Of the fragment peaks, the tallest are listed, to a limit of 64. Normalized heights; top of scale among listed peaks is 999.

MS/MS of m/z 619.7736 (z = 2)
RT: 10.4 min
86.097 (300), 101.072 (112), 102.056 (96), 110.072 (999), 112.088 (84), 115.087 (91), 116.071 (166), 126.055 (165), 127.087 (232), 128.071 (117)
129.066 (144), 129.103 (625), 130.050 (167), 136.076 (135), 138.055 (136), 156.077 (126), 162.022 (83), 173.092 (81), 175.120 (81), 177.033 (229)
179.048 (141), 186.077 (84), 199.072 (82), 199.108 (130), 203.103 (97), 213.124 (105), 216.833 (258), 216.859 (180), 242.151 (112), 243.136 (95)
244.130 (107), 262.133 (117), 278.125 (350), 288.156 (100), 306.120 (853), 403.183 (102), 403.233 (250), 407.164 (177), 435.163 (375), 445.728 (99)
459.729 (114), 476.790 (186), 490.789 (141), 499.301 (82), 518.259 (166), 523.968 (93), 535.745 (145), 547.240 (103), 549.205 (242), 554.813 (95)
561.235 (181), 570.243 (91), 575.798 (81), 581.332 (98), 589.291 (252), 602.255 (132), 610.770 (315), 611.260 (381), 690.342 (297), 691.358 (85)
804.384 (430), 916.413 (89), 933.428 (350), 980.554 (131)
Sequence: (-17.03)-QGHENTADREV [0.99]
Elemental formula: C49H75N17O21; Calculated monoisotopic mass: 1237.5323 Da; Intensity explained: 50%; Cleavages seen: 8 of 10; Protein match: Uncharacterized protein (HERILL_LOCUS140, A0A7R8UA42); Organism: Hermetia illucens; Measured neutral mass: 1237.533 Da; Residues whose order the peaks leave open: Q1-G2, R9-E10
Interpreted peaks:
86.097 (300) [n/a], 101.072 (112) [imm. Q], 102.056 (96) [imm. E], 110.072 (999) [imm. H], 112.088 (84) [imm. R-17], 115.087 (91) [n/a], 116.071 (166) [n/a], 126.055 (165) [n/a], 127.087 (232) [n/a], 128.071 (117) [n/a]
129.066 (144) [n/a], 129.103 (625) [n/a], 130.050 (167) [n/a], 136.076 (135) [n/a], 138.055 (136) [n/a], 156.077 (126) [n/a], 162.022 (83) [n/a], 173.092 (81) [int. TA], 175.120 (81) [n/a], 177.033 (229) [n/a]
179.048 (141) [n/a], 186.077 (84) [n/a], 199.072 (82) [n/a], 199.108 (130) [n/a], 203.103 (97) [n/a], 213.124 (105) [n/a], 216.833 (258) [n/a], 216.859 (180) [n/a], 242.151 (112) [n/a], 243.136 (95) [n/a]
244.130 (107) [n/a], 262.133 (117) [n/a], 278.125 (350) [a3], 288.156 (100) [n/a], 306.120 (853) [b3], 403.183 (102) [n/a], 403.233 (250) [y3], 407.164 (177) [a4], 435.163 (375) [b4], 445.728 (99) [n/a]
459.729 (114) [n/a], 476.790 (186) [n/a], 490.789 (141) [n/a], 499.301 (82) [n/a], 518.259 (166) [y4], 523.968 (93) [n/a], 535.745 (145) [y9^2], 547.240 (103) [n/a], 549.205 (242) [b5], 554.813 (95) [n/a]
561.235 (181) [b10^2], 570.243 (91) [n/a], 575.798 (81) [n/a], 581.332 (98) [n/a], 589.291 (252) [y5], 602.255 (132) [n/a], 610.770 (315) [p-18^2], 611.260 (381) [p-17^2], 690.342 (297) [y6], 691.358 (85) [n/a]
804.384 (430) [y7], 916.413 (89) [n/a], 933.428 (350) [y8], 980.554 (131) [n/a]

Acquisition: Derived from Hermetia illucens. Experimental condition: material: whole larvae; time: fifth-instar larvae, 24 h after challenge; treatment: untreated control; extract: 8 M urea lysate, ultrafiltration filtrate (peptides). Enzyme: none (no digestion step). Instrument = Q Exactive HF-X; fragmentation = HCD.